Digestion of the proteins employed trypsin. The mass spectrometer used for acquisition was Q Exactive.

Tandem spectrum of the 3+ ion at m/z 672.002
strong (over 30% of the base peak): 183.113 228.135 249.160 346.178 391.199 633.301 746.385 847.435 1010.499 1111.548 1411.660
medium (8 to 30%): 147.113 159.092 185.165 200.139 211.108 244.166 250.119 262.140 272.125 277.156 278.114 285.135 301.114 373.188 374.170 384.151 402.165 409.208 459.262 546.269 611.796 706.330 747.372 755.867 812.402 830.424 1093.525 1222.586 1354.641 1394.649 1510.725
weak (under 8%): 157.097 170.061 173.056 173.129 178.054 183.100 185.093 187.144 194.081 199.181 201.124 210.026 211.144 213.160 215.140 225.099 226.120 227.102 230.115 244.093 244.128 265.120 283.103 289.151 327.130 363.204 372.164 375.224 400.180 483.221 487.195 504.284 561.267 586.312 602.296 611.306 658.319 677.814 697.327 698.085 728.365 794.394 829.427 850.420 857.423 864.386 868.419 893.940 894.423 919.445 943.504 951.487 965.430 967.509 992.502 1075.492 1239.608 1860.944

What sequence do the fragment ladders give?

The precursor, m/z 672.002 with charge state 3+, has neutral mass 2012.984 Da.

y series read C-terminus first; origin at water plus a proton (19.018):
y1 147.113: +128.095 = K
y2 262.140: +115.027 = D
y3 409.208: +147.068 = F
y4 546.269: +137.061 = H
y5 633.301: +87.032 = S
y6 746.385: +113.084 = L/I
y7 847.435: +101.050 = T
y8 1010.499: +163.064 = Y
y9 1111.548: +101.049 = T
y10 1239.608: +128.060 = Q
y11 1354.641: +115.033 = D
y12 1411.660: +57.019 = G
y13 1510.725: +99.065 = V
Going from the last y ion to the whole peptide (MH+): 503.27 = an unassigned stretch

b series, read from the N-terminus, starting from a proton (1.007):
b2 228.135: +227.128 = possibly A + R, or L/I + N, or Q + V (order not shown)
b3 391.199: +163.064 = Y
b4 504.284: +113.085 = L/I

These singly charged ions give only part of the sequence: <227.128>YLVGDQTYTLSHFDK. L is written for L/I.

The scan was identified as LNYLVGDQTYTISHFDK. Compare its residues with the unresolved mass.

LN weighs 227.127, for the gap of 227.128.
Whole peptide: calculated 2012.984 Da, measured 2012.984.

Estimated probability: 99%
What each peak is: b2 = 228.135; y7 = 847.435; y5 = 633.301; b3 = 391.199; y8 = 1010.499; y12 = 1411.660; y9 = 1111.548; internal IS-18 = 183.113; y6 = 746.385; internal YL-28 = 249.160; internal YL = 277.156; b2-17 = 211.108; y4 = 546.269; y3 = 409.208; internal NY-28 = 250.119; y13(2+) = 755.867; y1 = 147.113; y12(2+) = 706.330; y13 = 1510.725; y2 = 262.140; internal LV-28 = 185.165; a2 = 200.139; y9-18 = 1093.525; internal NY = 278.114; internal VGD = 272.125; b3-17 = 374.170; internal GDQ = 301.114; y11 = 1354.641; internal HF = 285.135; y14(2+) = 812.402; y10-17(2+) = 611.796; internal GDQT = 402.165; y10-17 = 1222.586; b3-18 = 373.188; internal LV = 213.160; y10 = 1239.608; y7-18 = 829.427; internal IS = 201.124; y15(2+) = 893.940; internal GD = 173.056; internal SH = 225.099; internal DQ = 244.093; y12-18(2+) = 697.327; internal SHFD = 487.195; internal TY = 265.120; b4 = 504.284; a3 = 363.204; y10-18(2+) = 611.306; internal TI = 215.140; internal TI-28 = 187.144; b15-17(2+) = 868.419; internal IS-28 = 173.129; y11(2+) = 677.814; b14-18(2+) = 794.394; y2-18 = 244.128; internal QT = 230.115; internal VG = 157.097